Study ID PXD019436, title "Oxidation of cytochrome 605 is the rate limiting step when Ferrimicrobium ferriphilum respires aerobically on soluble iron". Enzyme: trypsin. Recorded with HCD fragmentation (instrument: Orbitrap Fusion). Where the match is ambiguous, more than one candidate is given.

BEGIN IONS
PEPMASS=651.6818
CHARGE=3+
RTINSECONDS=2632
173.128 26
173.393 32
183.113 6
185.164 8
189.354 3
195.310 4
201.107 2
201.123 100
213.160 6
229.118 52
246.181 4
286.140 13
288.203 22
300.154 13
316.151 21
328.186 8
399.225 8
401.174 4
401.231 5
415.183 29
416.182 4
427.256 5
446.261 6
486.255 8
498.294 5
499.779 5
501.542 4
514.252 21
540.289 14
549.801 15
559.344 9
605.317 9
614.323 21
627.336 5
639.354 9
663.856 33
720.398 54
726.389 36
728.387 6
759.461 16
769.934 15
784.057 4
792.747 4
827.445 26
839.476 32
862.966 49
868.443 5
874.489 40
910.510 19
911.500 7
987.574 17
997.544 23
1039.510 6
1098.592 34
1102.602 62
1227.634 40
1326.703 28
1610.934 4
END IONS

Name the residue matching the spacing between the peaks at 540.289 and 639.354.
Gap of 99.065 observed, consistent with residue mass 99.068 for valine (V).

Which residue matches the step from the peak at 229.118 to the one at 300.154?
It works out to 71.036, which fits alanine (A) (residue mass 71.037).

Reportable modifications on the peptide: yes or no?
No modifications to list.

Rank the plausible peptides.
{"DLADVIVETSALSVHDLR": "secure"}

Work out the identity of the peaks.
y(2) at 288.203, y(4) at 540.289, y(5) at 639.354, y(7) at 839.476, y(8) at 910.510, y(9) at 997.544, y(10) at 1098.592, y(10)^2+ at 549.801, y(11)^2+ at 614.323, y(12) at 1326.703, y(12)^2+ at 663.856, y(13)^2+ at 720.398, y(14)^2+ at 769.934, y(15)^2+ at 827.445, y(16)^2+ at 862.966, b(2) at 229.118, b(3) at 300.154, b(4) at 415.183, b(5) at 514.252, b(6) at 627.336, y(11)-H2O^2+ at 605.317, a(2) at 201.123, a(5) at 486.255, VI-CO internal at 185.164, VI internal at 213.160, ADV internal at 286.140, DVI internal at 328.186, LADV internal at 399.225, DVIV internal at 427.256
Apparently also in the isolation window: SLDLDSIIAEVK, 2+, precursor 651.86. Ions: y(2) at 246.181, b(3) at 316.151, y(4) at 446.261, y(5) at 559.344, y(7) at 759.461, y(8) at 874.489, y(9) at 987.574, y(10) at 1102.602